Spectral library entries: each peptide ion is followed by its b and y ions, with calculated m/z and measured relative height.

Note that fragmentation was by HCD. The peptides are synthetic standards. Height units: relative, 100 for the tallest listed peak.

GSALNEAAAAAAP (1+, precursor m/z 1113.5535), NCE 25
(187.108,5%) y(2)
(572.267,7%) b(6)
(643.305,14%) b(7)
(714.342,25%) b(8)
(785.379,45%) y(9)
(856.416,91%) b(10)
(927.453,100%) b(11)

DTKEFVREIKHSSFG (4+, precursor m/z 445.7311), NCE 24
(173.092,2%) b(3)++
(217.082,6%) b(2)
(223.108,18%) y(2)
(310.140,1%) y(3)
(387.212,4%) y(10)+++
(388.208,7%) y(7)++
(436.235,5%) y(11)+++
(438.732,1%) b(7)++
(461.917,5%) b(11)+++
(474.219,2%) b(4)
(479.249,6%) y(12)+++
(490.928,11%) b(12)+++
(503.254,8%) b(8)++
(519.939,60%) b(13)+++
(521.947,30%) y(13)+++
(555.630,8%) y(14)+++
(559.796,2%) b(9)++
(568.962,100%) b(14)+++
(580.315,2%) y(10)++
(653.849,2%) y(11)++
(718.370,4%) y(12)++
(735.889,2%) b(12)++

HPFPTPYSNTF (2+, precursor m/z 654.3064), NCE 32
(166.086,100%) y(1)
(235.119,60%) b(2)
(267.134,46%) y(2)
(339.174,9%) b(6)++
(382.187,22%) b(3)
(464.222,7%) b(8)++
(580.288,63%) b(5)
(728.325,10%) y(6)
(840.404,29%) b(7)
(927.436,19%) b(8)
(1041.479,37%) b(9)

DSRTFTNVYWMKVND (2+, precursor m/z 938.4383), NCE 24
(475.251,12%) y(4)
(606.292,12%) y(5)
(814.898,100%) b(13)++
(871.920,38%) b(14)++
(880.925,62%) y(14)++
(921.442,25%) b(8)
(1084.506,25%) b(9)
(1270.585,25%) b(10)
(1401.626,25%) b(11)

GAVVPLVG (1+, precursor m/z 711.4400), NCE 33
(175.108,10%) y(2)
(228.134,93%) b(3)
(288.192,7%) y(3)
(327.203,16%) b(4)
(385.245,100%) y(4)
(424.255,4%) b(5)
(484.313,6%) y(5)
(537.340,22%) b(6)
(636.408,5%) b(7)

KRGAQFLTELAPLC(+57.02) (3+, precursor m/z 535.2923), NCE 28
(179.048,100%) y(1)
(292.133,10%) y(2)
(389.185,41%) y(3)
(401.240,2%) b(7)++
(451.764,2%) b(8)++
(460.222,2%) y(4)
(516.285,16%) b(9)++
(541.320,2%) b(5)
(572.827,18%) b(10)++
(608.346,40%) b(11)++
(656.872,12%) b(12)++
(688.389,1%) b(6)
(713.414,9%) b(13)++
(801.473,2%) b(7)
(1031.563,2%) b(9)
(1144.647,1%) b(10)
(1215.684,4%) b(11)

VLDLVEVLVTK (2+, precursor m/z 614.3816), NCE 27
(147.113,4%) y(1)
(213.160,35%) b(2)
(248.160,6%) y(2)
(328.187,70%) b(3)
(347.229,6%) y(3)
(441.271,19%) b(4)
(460.313,6%) y(4)
(540.339,7%) b(5)
(559.381,7%) y(5)
(564.847,12%) y(10)++
(669.382,6%) b(6)
(688.424,48%) y(6)
(768.450,4%) b(7)
(787.492,80%) y(7)
(900.576,19%) y(8)
(1015.603,100%) y(9)
(1128.688,14%) y(10)

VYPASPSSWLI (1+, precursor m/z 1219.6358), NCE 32
(245.186,5%) y(2)
(263.139,20%) b(2)
(360.192,7%) b(3)
(431.229,4%) b(4)
(518.261,12%) b(5)
(702.382,100%) y(6)
(789.414,32%) y(7)
(957.504,95%) y(9)
(975.457,17%) b(9)
(1088.541,9%) b(10)
(1120.567,10%) y(10)